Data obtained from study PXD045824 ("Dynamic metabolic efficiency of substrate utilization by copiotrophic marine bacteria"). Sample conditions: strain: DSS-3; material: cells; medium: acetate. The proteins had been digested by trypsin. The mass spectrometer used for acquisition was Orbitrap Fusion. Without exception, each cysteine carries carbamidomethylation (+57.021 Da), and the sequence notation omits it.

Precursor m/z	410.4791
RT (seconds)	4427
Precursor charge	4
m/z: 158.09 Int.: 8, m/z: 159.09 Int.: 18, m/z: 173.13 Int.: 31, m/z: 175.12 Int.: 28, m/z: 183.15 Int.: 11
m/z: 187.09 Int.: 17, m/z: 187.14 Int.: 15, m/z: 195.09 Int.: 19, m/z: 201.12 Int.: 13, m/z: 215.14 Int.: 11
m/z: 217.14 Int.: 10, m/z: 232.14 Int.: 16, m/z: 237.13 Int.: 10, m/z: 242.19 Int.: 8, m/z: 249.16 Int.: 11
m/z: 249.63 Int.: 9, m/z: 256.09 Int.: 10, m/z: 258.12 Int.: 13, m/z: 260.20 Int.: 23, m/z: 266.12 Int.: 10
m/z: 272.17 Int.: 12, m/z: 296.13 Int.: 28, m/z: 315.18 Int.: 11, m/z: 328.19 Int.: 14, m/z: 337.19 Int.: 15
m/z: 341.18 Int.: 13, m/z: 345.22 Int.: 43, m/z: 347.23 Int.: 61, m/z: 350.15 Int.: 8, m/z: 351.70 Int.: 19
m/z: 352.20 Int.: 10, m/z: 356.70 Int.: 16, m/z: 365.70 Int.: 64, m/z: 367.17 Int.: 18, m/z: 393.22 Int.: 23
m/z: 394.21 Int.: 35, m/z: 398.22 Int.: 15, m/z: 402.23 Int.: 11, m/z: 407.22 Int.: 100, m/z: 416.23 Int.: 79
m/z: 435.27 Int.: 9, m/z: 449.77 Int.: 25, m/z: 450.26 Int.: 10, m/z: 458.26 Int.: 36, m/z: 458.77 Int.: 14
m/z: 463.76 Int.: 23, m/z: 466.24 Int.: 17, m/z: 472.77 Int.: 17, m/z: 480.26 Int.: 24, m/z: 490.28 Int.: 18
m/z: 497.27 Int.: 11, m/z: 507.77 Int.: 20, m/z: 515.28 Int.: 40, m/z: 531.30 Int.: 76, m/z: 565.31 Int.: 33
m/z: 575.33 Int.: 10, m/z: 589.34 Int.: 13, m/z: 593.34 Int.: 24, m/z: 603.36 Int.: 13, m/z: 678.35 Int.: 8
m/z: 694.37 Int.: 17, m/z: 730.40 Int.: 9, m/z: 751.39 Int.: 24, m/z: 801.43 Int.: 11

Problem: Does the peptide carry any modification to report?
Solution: No reportable modification.

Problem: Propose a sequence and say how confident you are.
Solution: TGHAILHTLYGQSLK
Assignment confidence: 0.99

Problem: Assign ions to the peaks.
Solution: y2 (260.20) | y3 (347.23) | b3 (296.13) | b4 (367.17) | b5 (480.26) | b6 (593.34) | b7 (730.40) | b7++ (365.70) | b8++ (416.23) | b9++ (472.77) | y2-H2O (242.19) | y4-NH3 (458.26) | y5-NH3 (515.28) | y6-NH3 (678.35) | b6-H2O (575.33) | b7-H2O++ (356.70) | b8-H2O++ (407.22) | b9-H2O++ (463.76) | internal-SL-CO (173.13) | internal-TL-CO (187.14) | internal-GH (195.09) | internal-SL (201.12) | internal-TL (215.14) | internal-GHA (266.12) | internal-LHT (352.20) | internal-HAIL (435.27)